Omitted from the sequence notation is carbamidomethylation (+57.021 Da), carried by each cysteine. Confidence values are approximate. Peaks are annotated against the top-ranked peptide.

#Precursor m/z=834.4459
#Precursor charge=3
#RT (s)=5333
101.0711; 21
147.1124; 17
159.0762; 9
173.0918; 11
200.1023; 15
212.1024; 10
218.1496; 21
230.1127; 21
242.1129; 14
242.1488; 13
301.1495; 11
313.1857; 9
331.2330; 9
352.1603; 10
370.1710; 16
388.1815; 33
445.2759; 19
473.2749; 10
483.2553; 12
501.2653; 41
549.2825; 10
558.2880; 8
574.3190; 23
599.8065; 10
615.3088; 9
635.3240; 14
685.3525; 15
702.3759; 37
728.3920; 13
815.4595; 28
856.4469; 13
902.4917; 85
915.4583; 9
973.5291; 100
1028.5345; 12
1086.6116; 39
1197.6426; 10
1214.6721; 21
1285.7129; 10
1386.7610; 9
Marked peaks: [(101.0711, "imm Q"), (147.1124, "y_1"), (159.0762, "b_2"), (173.0918, "TA internal"), (200.1023, "AQ internal"), (212.1024, "TQ-H2O internal"), (218.1496, "y_2"), (230.1127, "TQ internal"), (242.1129, "b_3-H2O"), (242.1488, "QI internal"), (301.1495, "TAQ internal"), (313.1857, "AQL internal"), (331.2330, "y_3"), (370.1710, "b_4-H2O"), (388.1815, "b_4"), (445.2759, "y_4"), (483.2553, "b_5-H2O"), (501.2653, "b_5"), (558.2880, "b_6"), (574.3190, "y_5"), (615.3088, "b_7"), (685.3525, "y_6-NH3"), (702.3759, "y_6"), (728.3920, "b_8"), (815.4595, "y_7"), (856.4469, "b_9"), (902.4917, "y_8"), (973.5291, "y_9"), (1086.6116, "y_10"), (1197.6426, "y_11-NH3"), (1214.6721, "y_11"), (1285.7129, "y_12"), (1386.7610, "y_13")]
Leading candidate: ASTQIGGLQSTATAQLASLQENLAK
Match confidence: near certain, 99%
Formula: C105H181N31O39
Mass error: +1.0 ppm
Share of listed intensity explained: 91%
Backbone bonds with an ion: 20 of 24
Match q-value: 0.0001
Source protein: Uncharacterized protein (AXG93_773s1690, A0A176WA71)
Organism: Marchantia polymorpha
Neutral mass: 2500.316 Da

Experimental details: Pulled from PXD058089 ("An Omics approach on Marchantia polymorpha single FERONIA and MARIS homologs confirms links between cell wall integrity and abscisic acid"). The sample was obtained from Marchantia polymorpha. Recorded for this sample: run type: fraction series; material: thallus with rhizoids; pooled conditions: Tak-1, Tak-2, Mpfer-1, Mpmri-1; extract: strong cation exchange fractionation; fraction: SCX fraction 5. Digestion was done with trypsin. Instrument = Q Exactive Plus; fragmentation = HCD.